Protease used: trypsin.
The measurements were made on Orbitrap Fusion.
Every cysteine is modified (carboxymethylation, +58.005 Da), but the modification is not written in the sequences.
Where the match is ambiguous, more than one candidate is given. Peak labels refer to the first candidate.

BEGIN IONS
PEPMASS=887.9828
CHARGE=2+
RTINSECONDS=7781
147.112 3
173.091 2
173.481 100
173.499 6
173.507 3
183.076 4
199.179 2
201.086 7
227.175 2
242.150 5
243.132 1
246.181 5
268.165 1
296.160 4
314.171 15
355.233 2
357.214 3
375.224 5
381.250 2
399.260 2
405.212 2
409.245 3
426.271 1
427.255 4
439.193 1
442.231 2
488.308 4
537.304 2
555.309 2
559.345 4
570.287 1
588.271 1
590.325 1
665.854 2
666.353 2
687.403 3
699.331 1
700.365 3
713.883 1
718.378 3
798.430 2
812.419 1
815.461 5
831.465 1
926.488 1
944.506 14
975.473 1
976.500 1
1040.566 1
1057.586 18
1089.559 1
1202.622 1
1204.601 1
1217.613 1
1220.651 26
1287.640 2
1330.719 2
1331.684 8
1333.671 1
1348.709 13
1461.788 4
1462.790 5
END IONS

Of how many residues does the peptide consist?
Number of residues: 15.

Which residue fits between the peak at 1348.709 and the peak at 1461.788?
The gap is 113.079, which matches leucine or isoleucine (L/I), residue mass 113.084.

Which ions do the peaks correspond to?
147.112 → y1
246.181 → y2
375.224 → y3
488.308 → y4
559.345 → y5
687.403 → y6
815.461 → y7
944.506 → y8
1057.586 → y9
1220.651 → y10
1348.709 → y11
1461.788 → y12
201.086 → b2
314.171 → b3
427.255 → b4
555.309 → b5
718.378 → b6
831.465 → b7
357.214 → y3-H2O
798.430 → y7-NH3
926.488 → y8-H2O
1040.566 → y9-NH3
1331.684 → y11-NH3
665.854 → y11-H2O^2+
183.076 → b2-H2O
296.160 → b3-H2O
409.245 → b4-H2O
537.304 → b5-H2O
700.365 → b6-H2O
173.091 → a2
399.260 → a4
199.179 → int LL-CO
227.175 → int LL
242.150 → int LQ
243.132 → int LE
355.233 → int LLQ
405.212 → int LQY
426.271 → int ALLQ
442.231 → int QALE
666.353 → y11-H2O^2+ isotope
1462.790 → y12 isotope

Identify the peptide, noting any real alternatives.
EALLQYLEQQALEVK (99%)

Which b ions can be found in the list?
b2, b3, b4, b5, b6 and b7.

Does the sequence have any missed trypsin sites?
No missed sites.

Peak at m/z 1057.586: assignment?
Assignment for m/z 1057.586: y9, i.e. the last 9 residues (LEQQALEVK), charge 1+.